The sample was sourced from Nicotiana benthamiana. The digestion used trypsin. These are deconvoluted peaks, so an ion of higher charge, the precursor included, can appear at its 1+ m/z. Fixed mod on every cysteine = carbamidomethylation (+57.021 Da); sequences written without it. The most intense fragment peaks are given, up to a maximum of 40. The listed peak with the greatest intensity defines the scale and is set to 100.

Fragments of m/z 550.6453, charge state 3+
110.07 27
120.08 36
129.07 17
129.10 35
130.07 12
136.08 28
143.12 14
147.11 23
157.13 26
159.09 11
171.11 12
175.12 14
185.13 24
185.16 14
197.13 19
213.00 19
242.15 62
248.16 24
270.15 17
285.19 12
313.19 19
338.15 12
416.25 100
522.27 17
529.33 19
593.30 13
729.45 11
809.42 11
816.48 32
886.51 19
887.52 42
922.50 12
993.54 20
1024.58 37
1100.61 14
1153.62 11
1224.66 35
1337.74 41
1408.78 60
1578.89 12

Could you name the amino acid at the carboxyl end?
Lysine, K.

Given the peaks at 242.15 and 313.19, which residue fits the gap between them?
The step is 71.04; alanine (A) has residue mass 71.04 and matches it.

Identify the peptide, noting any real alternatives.
  AGLALAEHASSILPATK (confidence 99%)

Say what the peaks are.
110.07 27 H immonium
120.08 36 n/a
129.07 17 b2
129.10 35 y1-H2O
130.07 12 n/a
136.08 28 n/a
143.12 14 GL-CO internal
147.11 23 y1
157.13 26 LA-CO internal
159.09 11 n/a
171.11 12 GL internal
175.12 14 n/a
185.13 24 LA internal
185.16 14 n/a
197.13 19 n/a
213.00 19 n/a
242.15 62 b3
248.16 24 y2
270.15 17 PAT internal
285.19 12 a4
313.19 19 b4
338.15 12 AEH internal
416.25 100 y4
522.27 17 n/a
529.33 19 y5
593.30 13 n/a
729.45 11 y7
809.42 11 n/a
816.48 32 y8
886.51 19 n/a
887.52 42 y9
922.50 12 n/a
993.54 20 n/a
1024.58 37 y10
1100.61 14 n/a
1153.62 11 y11
1224.66 35 y12
1337.74 41 y13
1408.78 60 y14
1578.89 12 y16

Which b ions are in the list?
b2, b3 and b4.

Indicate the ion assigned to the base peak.
m/z 416.25 corresponds to y4, i.e. the last 4 residues (PATK), charge 1+.